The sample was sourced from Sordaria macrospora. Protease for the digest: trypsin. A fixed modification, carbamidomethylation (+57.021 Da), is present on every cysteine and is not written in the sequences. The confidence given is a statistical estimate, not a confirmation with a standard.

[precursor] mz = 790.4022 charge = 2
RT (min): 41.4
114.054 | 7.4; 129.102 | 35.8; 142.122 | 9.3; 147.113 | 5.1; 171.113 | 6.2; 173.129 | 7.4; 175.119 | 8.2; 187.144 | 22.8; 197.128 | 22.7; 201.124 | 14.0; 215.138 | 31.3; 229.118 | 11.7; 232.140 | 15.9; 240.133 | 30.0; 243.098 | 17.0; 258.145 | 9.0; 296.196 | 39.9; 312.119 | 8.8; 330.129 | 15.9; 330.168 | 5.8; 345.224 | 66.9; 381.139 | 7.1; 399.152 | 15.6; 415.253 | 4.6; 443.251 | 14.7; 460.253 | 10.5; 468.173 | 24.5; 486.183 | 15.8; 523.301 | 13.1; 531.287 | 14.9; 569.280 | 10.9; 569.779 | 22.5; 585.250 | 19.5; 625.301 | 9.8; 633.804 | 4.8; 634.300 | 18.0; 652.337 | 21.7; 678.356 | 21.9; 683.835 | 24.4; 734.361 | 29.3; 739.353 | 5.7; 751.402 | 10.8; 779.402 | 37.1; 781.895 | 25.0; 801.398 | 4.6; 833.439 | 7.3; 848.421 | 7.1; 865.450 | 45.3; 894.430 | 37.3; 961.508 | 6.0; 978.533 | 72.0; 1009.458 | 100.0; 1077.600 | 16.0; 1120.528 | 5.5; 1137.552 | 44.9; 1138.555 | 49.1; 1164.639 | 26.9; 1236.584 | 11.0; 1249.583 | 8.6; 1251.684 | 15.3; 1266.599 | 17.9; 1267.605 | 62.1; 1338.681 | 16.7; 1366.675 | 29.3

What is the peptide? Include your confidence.
  LTVEKDDTFADLGR | 0.99

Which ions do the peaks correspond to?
[(171.113, "internal LG"), (173.129, "internal TV-CO"), (175.119, "y1"), (187.144, "a2"), (197.128, "b2-H2O"), (201.124, "internal TV"), (215.138, "b2"), (229.118, "internal VE"), (232.140, "y2"), (240.133, "internal EK-H2O"), (258.145, "internal EK"), (296.196, "b3-H2O"), (330.168, "internal TVE"), (345.224, "y3"), (415.253, "a4"), (443.251, "b4"), (460.253, "y4"), (531.287, "y5"), (569.280, "y10²⁺"), (633.804, "y11²⁺"), (678.356, "y6"), (779.402, "y7"), (781.895, "p-NH3²⁺"), (801.398, "b7"), (894.430, "y8"), (1009.458, "y9"), (1120.528, "y10-NH3"), (1137.552, "y10"), (1138.555, "y10 13C"), (1266.599, "y11")]

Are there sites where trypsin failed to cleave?
n = 1; after K5.

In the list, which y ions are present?
y1, y2, y3, y4, y5, y6, y7, y8, y9, y10 and y11.